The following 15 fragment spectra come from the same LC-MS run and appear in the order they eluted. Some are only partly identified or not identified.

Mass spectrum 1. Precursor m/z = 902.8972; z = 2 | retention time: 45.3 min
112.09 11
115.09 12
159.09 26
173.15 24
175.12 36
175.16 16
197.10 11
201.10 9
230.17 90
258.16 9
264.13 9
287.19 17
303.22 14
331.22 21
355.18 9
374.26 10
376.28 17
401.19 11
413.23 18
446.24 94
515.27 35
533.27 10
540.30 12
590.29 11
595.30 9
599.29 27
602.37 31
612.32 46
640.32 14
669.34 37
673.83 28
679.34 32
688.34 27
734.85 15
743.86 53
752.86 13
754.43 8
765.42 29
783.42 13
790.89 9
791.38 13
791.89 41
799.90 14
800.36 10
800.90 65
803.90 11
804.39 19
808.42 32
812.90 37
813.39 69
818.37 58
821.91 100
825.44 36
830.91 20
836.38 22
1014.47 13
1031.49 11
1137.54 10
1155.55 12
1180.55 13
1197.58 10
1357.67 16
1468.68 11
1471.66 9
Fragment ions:
R-NH3 immonium	112.09
W immonium	159.09
y1	175.12
cleaved tag	230.17
y2-CH4SO	258.16
a1	303.22
b1	331.22
b2	446.24
b3-H2O	515.27
b3	533.27
y5-CH4SO	612.32
b6-H3PO4	818.37
y7-CH4SO	825.44
b8-H3PO4	1031.49
First choice: (+229.16)-TDSTS(+79.97)DGRPAWM(+15.99)R
ID confidence: 60%
Close rivals: (+229.16)-TDST(+79.97)SDGRPAWM(+15.99)R (25%); (+229.16)-TDS(+79.97)TSDGRPAWM(+15.99)R (15%)

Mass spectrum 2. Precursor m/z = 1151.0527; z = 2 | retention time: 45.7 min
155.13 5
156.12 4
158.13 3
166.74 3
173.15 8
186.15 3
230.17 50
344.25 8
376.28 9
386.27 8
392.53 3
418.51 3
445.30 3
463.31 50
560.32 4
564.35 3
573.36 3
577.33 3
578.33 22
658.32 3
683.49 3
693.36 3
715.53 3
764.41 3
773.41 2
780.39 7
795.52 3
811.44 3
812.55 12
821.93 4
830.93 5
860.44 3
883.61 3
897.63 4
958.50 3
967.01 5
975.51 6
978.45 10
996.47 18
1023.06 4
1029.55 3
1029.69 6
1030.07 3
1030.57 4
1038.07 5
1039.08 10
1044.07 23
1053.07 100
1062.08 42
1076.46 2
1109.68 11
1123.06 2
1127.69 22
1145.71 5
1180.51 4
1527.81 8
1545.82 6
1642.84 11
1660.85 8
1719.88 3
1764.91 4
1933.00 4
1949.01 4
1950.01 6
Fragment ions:
cleaved tag	230.17
y1	376.28
b1	386.27
y2-H2O	445.30
y2	463.31
y3-H2O	560.32
b6-H3PO4^2	564.35
y3	578.33
y4	693.36
a2	715.53
y5	780.39
b3-H3PO4	812.55
y7-H3PO4	978.45
b6-H3PO4	1127.69
y9-H3PO4	1180.51
First choice: (+229.16)-RK(+229.16)S(+79.97)LSDS(+79.97)ESDDSK(+229.16)
ID confidence: 80%
Close rivals: (+229.16)-RK(+229.16)S(+79.97)LS(+79.97)DSESDDSK(+229.16) (10%)

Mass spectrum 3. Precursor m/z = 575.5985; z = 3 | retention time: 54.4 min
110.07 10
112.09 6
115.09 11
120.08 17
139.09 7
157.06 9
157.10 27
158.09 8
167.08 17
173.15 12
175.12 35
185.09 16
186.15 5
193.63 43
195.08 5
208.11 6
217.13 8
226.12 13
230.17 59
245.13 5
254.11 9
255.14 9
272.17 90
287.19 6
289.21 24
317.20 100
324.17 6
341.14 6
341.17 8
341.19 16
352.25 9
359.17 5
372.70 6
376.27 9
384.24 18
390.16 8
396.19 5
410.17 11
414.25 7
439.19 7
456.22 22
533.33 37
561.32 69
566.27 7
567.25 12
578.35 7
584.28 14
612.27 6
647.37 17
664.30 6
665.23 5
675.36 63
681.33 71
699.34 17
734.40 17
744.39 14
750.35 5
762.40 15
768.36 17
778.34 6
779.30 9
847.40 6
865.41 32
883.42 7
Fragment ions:
R-NH3 immonium	112.09
F immonium	120.08
internal SP-CO	157.10
y1-NH3	158.09
internal SP-H2O	167.08
y1	175.12
internal SP	185.09
internal PF-CO	217.13
internal PQ	226.12
cleaved tag	230.17
internal PF	245.13
y2-NH3	255.14
y2	272.17
a1	289.21
b1	317.20
internal PQD	341.14
y6-H3PO4^2	341.17
y3-H3PO4	341.19
internal PFN	359.17
y6^2	390.16
b2	414.25
y4-H3PO4	456.22
a3	533.33
b3	561.32
y5-H3PO4	584.28
a4	647.37
y5-NH3	665.23
b4	675.36
y6-H3PO4	681.33
a5	734.40
b5-H2O	744.39
b5	762.40
y7-H3PO4	768.36
y6	779.30
y8-H3PO4	865.41
First choice: (+229.16)-SPFNSPSPQDS(+79.97)PR
ID confidence: 99%
Modifications: a TMT 6/10/11-plex tag on the N-terminus and phosphorylation on S11 | Residues the ladder does not order: P6-S7, P8-S11

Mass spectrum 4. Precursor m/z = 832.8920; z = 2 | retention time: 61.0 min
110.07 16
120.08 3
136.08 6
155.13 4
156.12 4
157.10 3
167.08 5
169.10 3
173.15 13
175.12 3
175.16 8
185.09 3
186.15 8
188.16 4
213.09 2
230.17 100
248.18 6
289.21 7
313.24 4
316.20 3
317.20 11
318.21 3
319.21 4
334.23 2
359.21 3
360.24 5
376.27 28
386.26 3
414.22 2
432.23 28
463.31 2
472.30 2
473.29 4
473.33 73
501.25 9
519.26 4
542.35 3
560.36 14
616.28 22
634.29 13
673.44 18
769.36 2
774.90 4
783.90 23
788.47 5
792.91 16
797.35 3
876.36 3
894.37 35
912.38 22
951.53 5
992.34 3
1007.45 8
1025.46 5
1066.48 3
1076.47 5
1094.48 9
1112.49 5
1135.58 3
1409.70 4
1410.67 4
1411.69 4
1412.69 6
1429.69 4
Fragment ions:
Y immonium	136.08
internal SP-CO	157.10
internal SP-H2O	167.08
internal SP	185.09
cleaved tag	230.17
a1	289.21
b1	317.20
y1	376.27
b2-H2O	414.22
b2	432.23
y2	473.33
b3-H3PO4	501.25
y3-H2O	542.35
y3	560.36
b4-H3PO4	616.28
y4	673.44
precursor-H3PO4^2	783.90
y5	788.47
b6-H3PO4	894.37
y6	951.53
b6	992.34
b7-H3PO4	1007.45
b8-H3PO4	1094.48
y8-H3PO4	1135.58
First choice: (+229.16)-SDS(+79.97)DYDLSPK(+229.16)
ID confidence: 99%
Modifications: a TMT 6/10/11-plex tag on the N-terminus, phosphorylation on S3 and a TMT 6/10/11-plex tag on K10 | Residues the ladder does not order: S3-D4

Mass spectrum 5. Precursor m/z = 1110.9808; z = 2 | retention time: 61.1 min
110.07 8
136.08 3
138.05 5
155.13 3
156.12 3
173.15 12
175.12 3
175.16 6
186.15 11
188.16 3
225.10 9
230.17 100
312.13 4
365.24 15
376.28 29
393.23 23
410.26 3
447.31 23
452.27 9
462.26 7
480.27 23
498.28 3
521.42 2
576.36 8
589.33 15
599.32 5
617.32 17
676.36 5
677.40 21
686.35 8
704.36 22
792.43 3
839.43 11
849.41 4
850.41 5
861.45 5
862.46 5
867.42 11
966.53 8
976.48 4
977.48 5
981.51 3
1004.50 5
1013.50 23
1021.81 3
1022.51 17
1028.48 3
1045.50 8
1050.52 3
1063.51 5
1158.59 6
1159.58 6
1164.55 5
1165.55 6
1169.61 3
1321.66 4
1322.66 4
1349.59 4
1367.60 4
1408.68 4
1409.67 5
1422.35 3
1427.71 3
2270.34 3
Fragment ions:
H immonium	110.07
Y immonium	136.08
internal SH	225.10
cleaved tag	230.17
internal SHS	312.13
a1	365.24
y1	376.28
b1	393.23
y2	447.31
a2	452.27
b2-H2O	462.26
b2	480.27
y3	576.36
a3	589.33
b3-H2O	599.32
b3	617.32
a4	676.36
y4	677.40
b4-H2O	686.35
b4	704.36
y5	792.43
a5	839.43
b5-H2O	849.41
y6-H3PO4	861.45
y6-H3PO4 isotope	862.46
b5	867.42
y7-H3PO4	976.48
y7-H3PO4 isotope	977.48
b8-H3PO4	1164.55
b8-H3PO4 isotope	1165.55
First choice: (+229.16)-YSHSYLS(+79.97)DS(+79.97)DTEAK(+229.16)
ID confidence: 90%
Close rivals: (+229.16)-YSHS(+79.97)YLSDS(+79.97)DTEAK(+229.16) (5%)
Modifications: a TMT 6/10/11-plex tag on the N-terminus, phosphorylation on S7, phosphorylation on S9 and a TMT 6/10/11-plex tag on K14 | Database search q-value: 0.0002 | Residues the ladder does not order: L6-S9

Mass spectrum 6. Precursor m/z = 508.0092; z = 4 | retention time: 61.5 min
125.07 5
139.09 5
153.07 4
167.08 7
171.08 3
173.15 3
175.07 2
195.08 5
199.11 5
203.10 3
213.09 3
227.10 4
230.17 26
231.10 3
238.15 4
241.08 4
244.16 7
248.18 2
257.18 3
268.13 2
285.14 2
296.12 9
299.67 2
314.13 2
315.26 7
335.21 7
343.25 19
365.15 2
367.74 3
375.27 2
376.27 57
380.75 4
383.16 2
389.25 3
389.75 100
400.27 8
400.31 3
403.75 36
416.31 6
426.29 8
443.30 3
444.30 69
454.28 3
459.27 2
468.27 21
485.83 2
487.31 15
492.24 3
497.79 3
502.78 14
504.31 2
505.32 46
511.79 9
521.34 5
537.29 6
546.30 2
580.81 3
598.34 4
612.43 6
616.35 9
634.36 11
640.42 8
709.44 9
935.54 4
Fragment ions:
internal SS	175.07
internal TP	199.11
internal TE-CO	203.10
internal TE-H2O	213.09
internal PE	227.10
cleaved tag	230.17
internal TE	231.10
y2-H2O^2	244.16
internal PES-H2O	296.12
internal PES	314.13
a1	315.26
b1	343.25
y1	376.27
a2	416.31
b2-H2O	426.29
b2	444.30
y2-H2O	487.31
y2	505.32
a4	612.43
y3-H2O	616.35
y3	634.36
b4	640.42
b5-H3PO4	709.44
b7-H3PO4	935.54
First choice: (+229.16)-LTPVS(+79.97)PESSSTEEK(+229.16)
ID confidence: 99%
Modifications: a TMT 6/10/11-plex tag on the N-terminus, phosphorylation on S5 and a TMT 6/10/11-plex tag on K14 | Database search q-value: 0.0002 | Residues the ladder does not order: P3-V4, S5-T11

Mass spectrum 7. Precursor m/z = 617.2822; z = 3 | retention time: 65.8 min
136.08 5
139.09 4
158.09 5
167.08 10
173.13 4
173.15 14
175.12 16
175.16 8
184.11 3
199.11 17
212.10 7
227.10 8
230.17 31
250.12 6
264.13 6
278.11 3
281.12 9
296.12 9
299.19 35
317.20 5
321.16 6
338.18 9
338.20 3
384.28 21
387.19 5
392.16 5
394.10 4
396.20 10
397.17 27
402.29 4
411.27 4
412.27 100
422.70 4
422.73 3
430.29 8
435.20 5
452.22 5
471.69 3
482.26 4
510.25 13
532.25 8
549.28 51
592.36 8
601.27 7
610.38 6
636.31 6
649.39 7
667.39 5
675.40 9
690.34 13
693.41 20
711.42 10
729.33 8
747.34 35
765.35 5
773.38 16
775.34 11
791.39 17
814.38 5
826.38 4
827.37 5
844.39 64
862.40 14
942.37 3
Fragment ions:
Y immonium	136.08
y1-NH3	158.09
y1	175.12
internal PN-CO	184.11
internal PT	199.11
internal PN	212.10
internal PE	227.10
cleaved tag	230.17
internal NY-CO	250.12
internal NY	278.11
y2-NH3	321.16
y2	338.18
internal PES(+79.97)	394.10
b1	397.17
b2-H3PO4	412.27
y7-H3PO4^2	422.70
y3-NH3	435.20
y3	452.22
y7^2	471.69
a2	482.26
b2	510.25
y4-NH3	532.25
y4	549.28
b4-H3PO4	610.38
b4-H2O	690.34
b5-H3PO4	711.42
y6-H3PO4	747.34
b5-H2O	791.39
y7-H3PO4	844.39
y7	942.37
First choice: (+229.16)-S(+79.97)LPTTVPES(+79.97)PNYR
ID confidence: 65%
Close rivals: (+229.16)-S(+79.97)LPTT(+79.97)VPESPNYR (30%); (+229.16)-S(+79.97)LPT(+79.97)TVPESPNYR (5%)

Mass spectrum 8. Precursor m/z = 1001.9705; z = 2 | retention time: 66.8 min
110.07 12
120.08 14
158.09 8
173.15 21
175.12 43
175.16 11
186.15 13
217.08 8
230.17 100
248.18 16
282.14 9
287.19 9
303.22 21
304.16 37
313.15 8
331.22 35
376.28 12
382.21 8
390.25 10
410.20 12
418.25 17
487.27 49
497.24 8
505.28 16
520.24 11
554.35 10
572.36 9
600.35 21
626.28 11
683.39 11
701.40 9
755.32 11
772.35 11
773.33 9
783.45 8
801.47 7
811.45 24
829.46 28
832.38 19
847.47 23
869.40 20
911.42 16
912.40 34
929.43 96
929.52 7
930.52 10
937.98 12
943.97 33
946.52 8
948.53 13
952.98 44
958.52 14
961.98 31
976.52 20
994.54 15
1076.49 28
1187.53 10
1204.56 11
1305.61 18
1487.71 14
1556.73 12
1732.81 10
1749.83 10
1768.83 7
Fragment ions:
F immonium	120.08
y1-NH3	158.09
y1	175.12
internal SE	217.08
cleaved tag	230.17
internal PPS	282.14
a1	303.22
y2	304.16
internal PSQ	313.15
b1	331.22
a2	390.25
internal PPSQ	410.20
b2	418.25
b3-H3PO4	487.27
internal PPSQS	497.24
y4	520.24
b4-H3PO4	600.35
internal PPSQSE	626.28
b5-H3PO4	701.40
b6-H3PO4	829.46
y7	832.38
y8-H2O	911.42
y8-NH3	912.40
y8	929.43
precursor-H3PO4^2	952.98
b7-H3PO4	976.52
y9	1076.49
y10-NH3	1187.53
y10	1204.56
y11	1305.61
y13-H3PO4	1487.71
First choice: (+229.16)-TSS(+79.97)LTQFPPSQSEER
ID confidence: 65%
Close rivals: (+229.16)-TSSLT(+79.97)QFPPSQSEER (30%)

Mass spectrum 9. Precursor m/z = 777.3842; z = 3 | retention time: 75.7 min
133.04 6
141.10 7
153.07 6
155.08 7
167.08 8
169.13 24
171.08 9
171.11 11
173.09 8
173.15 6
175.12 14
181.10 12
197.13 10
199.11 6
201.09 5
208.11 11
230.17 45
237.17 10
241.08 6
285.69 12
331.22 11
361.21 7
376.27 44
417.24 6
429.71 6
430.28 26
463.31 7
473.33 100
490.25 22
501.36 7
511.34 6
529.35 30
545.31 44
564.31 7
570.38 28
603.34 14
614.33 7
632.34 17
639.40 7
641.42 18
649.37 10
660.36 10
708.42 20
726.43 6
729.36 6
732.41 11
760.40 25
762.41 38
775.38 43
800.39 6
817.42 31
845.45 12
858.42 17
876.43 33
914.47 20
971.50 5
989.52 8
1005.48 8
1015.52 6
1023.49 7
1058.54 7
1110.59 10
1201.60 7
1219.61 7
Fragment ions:
cleaved tag	230.17
y2^2	237.17
y3^2	285.69
b1	361.21
y1	376.27
y2	473.33
b2	490.25
y3	570.38
b3	603.34
y4-H3PO4	639.40
b4	660.36
y5-H3PO4	726.43
b5	775.38
b6-H2O	858.42
b6	876.43
b7-H2O	971.50
b7	989.52
b8-H2O	1058.54
First choice: (+229.16)-MEIGDTLSTAEESS(+79.97)PPK(+229.16)
ID confidence: 80%
Close rivals: (+229.16)-MEIGDTLSTAEES(+79.97)SPPK(+229.16) (10%)

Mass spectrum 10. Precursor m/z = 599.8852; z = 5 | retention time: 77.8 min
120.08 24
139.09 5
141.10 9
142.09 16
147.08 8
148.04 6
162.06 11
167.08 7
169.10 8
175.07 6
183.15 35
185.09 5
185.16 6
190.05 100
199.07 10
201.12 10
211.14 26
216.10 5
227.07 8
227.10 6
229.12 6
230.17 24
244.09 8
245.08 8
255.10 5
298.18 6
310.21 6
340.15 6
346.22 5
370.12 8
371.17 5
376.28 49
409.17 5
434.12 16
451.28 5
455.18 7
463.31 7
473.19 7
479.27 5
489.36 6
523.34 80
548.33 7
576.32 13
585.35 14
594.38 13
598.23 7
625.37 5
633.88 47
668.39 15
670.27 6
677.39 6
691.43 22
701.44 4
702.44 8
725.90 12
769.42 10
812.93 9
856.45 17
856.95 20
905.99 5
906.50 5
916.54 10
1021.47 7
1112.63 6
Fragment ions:
F immonium	120.08
internal PA-CO	141.10
internal SS-CO	147.08
a1	162.06
internal SP-H2O	167.08
internal PA	169.10
internal SS	175.07
internal PL-CO	183.15
internal SP	185.09
b1	190.05
internal DL-CO	201.12
internal PL	211.14
internal QS	216.10
internal ED-H2O	227.07
internal DL	229.12
cleaved tag	230.17
internal DQ	244.09
internal ED	245.08
b2-CH4SO	255.10
internal SPL	298.18
internal PLV	310.21
y4^2	346.22
b3-CH4SO	370.12
y1	376.28
b3	434.12
internal EDLD	473.19
internal PRPQ	479.27
y2	523.34
internal PPRPQ	576.32
y8^2	585.35
y3	594.38
b5-CH4SO	598.23
y9-NH3^2	625.37
y9^2	633.88
y10-H3PO4^2	668.39
y4	691.43
y11-H3PO4^2	725.90
y12-H3PO4^2	769.42
y13-H3PO4^2	812.93
y14-H3PO4^2	856.45
y14-H3PO4^2 isotope	856.95
y15-H3PO4^2	905.99
y6	916.54
First choice: (+42.01)-M(+15.99)EDLDQSPLVSSSDS(+79.97)PPRPQPAFK(+229.16)
ID confidence: 98%
Modifications: acetylation on the N-terminus, oxidation on M1, phosphorylation on S15 and a TMT 6/10/11-plex tag on K24 | Residues the ladder does not order: E2-D3, L4-S15, P17-R18, P19-Q20

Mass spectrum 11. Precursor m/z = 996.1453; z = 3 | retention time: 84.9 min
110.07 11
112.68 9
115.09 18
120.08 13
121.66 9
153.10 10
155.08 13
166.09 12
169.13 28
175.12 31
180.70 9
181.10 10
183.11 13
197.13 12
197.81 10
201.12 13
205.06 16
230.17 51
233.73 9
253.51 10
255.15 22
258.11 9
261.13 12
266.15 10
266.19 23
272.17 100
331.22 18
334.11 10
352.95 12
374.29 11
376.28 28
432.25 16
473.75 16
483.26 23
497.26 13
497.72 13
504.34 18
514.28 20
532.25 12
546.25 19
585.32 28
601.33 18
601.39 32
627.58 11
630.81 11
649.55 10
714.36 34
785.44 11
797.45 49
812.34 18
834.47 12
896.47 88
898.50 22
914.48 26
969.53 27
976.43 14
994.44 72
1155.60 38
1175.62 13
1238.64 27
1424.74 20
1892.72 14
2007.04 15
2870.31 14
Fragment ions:
y1	175.12
cleaved tag	230.17
y2-NH3	255.15
internal GEA	258.11
y2	272.17
b1	331.22
internal M(+15.99)GE	334.11
b3-H3PO4	514.28
b4-H3PO4	585.32
y5	601.33
b5-H3PO4	714.36
y7	797.45
b5	812.34
y8	898.50
y9	969.53
b7-H3PO4	994.44
y11	1155.60
y12-CH4SO	1238.64
y14-CH4SO	1424.74
First choice: (+229.16)-TNS(+79.97)AEVT(+79.97)PPVLSVM(+15.99)GEATPVSIEPR
ID confidence: 98%
Modifications: a TMT 6/10/11-plex tag on the N-terminus, phosphorylation on S3, phosphorylation on T7 and oxidation on M14 | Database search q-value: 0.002 | Residues the ladder does not order: N2-E5, V6-M14, G15-E16, P19-V20, S21-E23

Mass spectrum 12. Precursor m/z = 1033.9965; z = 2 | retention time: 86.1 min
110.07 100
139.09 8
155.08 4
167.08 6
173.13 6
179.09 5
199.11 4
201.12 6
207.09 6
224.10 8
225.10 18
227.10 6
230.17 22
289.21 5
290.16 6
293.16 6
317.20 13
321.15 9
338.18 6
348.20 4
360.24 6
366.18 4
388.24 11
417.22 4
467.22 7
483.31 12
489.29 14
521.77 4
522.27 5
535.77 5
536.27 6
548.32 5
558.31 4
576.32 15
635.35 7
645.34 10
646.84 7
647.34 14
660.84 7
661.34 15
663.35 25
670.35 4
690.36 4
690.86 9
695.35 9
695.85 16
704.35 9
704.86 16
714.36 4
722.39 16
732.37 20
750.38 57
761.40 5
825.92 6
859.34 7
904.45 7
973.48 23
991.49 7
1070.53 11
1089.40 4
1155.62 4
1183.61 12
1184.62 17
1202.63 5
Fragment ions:
H immonium	110.07
internal PG	155.08
y2-H2O	201.12
internal HS-H2O	207.09
internal HS	225.10
cleaved tag	230.17
a1	289.21
b1	317.20
internal LHS	338.18
internal PLH	348.20
a2	360.24
b2	388.24
internal HSLE	467.22
b3	489.29
a4	548.32
b4-H2O	558.31
b4	576.32
a5	635.35
b5-H2O	645.34
b12-H3PO4^2	660.84
b5	663.35
b13-H3PO4^2	704.35
a6	722.39
b6-H2O	732.37
b6	750.38
b8	904.45
b9-H3PO4	973.48
b10-H3PO4	1070.53
b11-H3PO4	1183.61
b11-H3PO4 isotope	1184.62
First choice: (+229.16)-SATSSSPGS(+79.97)PLHSLETSL
ID confidence: 90%
Modifications: a TMT 6/10/11-plex tag on the N-terminus and phosphorylation on S9 | Residues the ladder does not order: P7-G8, S9-L18

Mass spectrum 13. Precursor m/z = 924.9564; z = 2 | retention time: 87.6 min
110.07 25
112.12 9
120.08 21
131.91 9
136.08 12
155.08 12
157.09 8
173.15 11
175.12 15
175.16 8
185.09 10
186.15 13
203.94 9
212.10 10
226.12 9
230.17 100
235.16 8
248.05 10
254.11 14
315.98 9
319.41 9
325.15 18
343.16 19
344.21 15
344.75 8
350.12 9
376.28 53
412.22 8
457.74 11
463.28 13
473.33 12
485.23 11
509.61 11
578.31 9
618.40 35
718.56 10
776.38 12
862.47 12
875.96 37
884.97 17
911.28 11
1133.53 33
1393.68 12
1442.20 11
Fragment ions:
F immonium	120.08
cleaved tag	230.17
b1	344.21
y1	376.28
a2	463.28
b3	578.31
y3	618.40
b5-H3PO4	776.38
y5	862.47
precursor-H3PO4^2	875.96
b8-H3PO4	1133.53
First choice: (+229.16)-NFSS(+79.97)EIEDLEK(+229.16)
ID confidence: 95%
Modifications: a TMT 6/10/11-plex tag on the N-terminus, phosphorylation on S4 and a TMT 6/10/11-plex tag on K11 | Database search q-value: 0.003 | Residues the ladder does not order: F2-S3, S4-I6, E7-D8, L9-E10

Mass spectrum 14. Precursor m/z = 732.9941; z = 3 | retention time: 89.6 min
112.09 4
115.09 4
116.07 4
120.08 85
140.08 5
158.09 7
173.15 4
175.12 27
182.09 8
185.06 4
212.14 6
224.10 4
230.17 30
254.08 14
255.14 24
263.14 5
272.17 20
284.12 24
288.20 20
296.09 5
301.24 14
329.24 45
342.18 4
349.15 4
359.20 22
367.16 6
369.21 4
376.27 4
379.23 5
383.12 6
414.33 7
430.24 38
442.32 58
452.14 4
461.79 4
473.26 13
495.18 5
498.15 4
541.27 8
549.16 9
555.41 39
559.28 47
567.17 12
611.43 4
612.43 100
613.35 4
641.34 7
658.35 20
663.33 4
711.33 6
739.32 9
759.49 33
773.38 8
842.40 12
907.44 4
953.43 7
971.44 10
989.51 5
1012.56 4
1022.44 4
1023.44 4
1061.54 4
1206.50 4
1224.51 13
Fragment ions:
R-NH3 immonium	112.09
F immonium	120.08
y1-NH3	158.09
y1	175.12
cleaved tag	230.17
y2-NH3	255.14
y2	272.17
a1	301.24
b1	329.24
y3-NH3	342.18
y3	359.20
a2	414.33
y4	430.24
b2	442.32
y5-H2O	541.27
b3	555.41
y5	559.28
b4	612.43
y6	658.35
b5	759.49
y7	773.38
y8-H3PO4	842.40
y9-H3PO4	971.44
First choice: (+229.16)-VLLGFSS(+79.97)DES(+79.97)DVEASPR
ID confidence: 50%
Close rivals: (+229.16)-VLLGFS(+79.97)SDES(+79.97)DVEASPR (50%)

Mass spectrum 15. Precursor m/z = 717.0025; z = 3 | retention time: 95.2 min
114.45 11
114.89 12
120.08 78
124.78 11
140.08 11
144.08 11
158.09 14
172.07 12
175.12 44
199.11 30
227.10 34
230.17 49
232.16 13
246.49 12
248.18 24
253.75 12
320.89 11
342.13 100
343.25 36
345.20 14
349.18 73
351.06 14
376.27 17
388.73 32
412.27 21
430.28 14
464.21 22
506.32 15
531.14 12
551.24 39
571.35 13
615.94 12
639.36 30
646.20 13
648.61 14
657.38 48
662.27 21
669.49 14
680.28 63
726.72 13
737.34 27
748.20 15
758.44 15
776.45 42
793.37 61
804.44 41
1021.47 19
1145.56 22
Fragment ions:
F immonium	120.08
y1-NH3	158.09
y1	175.12
internal PE-CO	199.11
internal PE	227.10
cleaved tag	230.17
internal PED	342.13
b1	343.25
y3	349.18
b2-H2O	412.27
b2	430.28
y4	464.21
y5	551.24
b5-H3PO4	657.38
y6-H2O	662.27
y6	680.28
b5-H2O	737.34
y7	793.37
b6-H3PO4	804.44
y9	1021.47
b9-H3PO4	1145.56
First choice: (+229.16)-LST(+79.97)GSFPEDLLESDSSR
ID confidence: 75%
Close rivals: (+229.16)-LSTGS(+79.97)FPEDLLESDSSR (15%); (+229.16)-LS(+79.97)TGSFPEDLLESDSSR (5%)

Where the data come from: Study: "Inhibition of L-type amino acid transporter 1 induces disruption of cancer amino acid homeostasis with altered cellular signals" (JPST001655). Derived from Homo sapiens. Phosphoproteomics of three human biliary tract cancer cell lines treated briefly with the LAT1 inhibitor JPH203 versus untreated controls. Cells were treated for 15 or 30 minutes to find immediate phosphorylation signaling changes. Sample details: material: biliary tract cancer cells; strain: KKU-100; time: 15 min; extract: Fe(III)-IMAC phosphopeptide enrichment. The peptides result from digestion with trypsin. The data come from Q Exactive.